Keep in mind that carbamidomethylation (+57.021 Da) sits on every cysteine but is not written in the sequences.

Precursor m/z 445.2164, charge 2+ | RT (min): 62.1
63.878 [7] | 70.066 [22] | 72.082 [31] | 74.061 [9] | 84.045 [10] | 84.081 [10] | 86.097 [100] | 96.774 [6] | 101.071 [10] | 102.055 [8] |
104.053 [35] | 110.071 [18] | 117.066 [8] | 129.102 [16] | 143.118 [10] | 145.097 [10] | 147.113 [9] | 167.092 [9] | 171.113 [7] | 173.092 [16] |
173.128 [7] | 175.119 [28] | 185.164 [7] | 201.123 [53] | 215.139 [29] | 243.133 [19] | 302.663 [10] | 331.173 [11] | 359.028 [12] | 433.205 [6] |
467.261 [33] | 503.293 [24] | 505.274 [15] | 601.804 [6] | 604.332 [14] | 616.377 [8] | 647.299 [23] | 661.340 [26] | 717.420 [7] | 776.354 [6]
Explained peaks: 86.10 [immonium L/I], 72.08 [immonium V], 215.14 [a2], 175.12 [y1], 647.30 [y5], 243.13 [b2], 84.05 [immonium E-H2O], 102.06 [immonium E], 433.21 [y3]
Possible peptides:
1. LEVDEER | 0.40
Neutral mass: 888.418 Da

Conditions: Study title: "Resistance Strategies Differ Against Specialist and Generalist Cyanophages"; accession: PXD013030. The digestion used trypsin. Acquisition details: instrument Q Exactive, fragmentation HCD.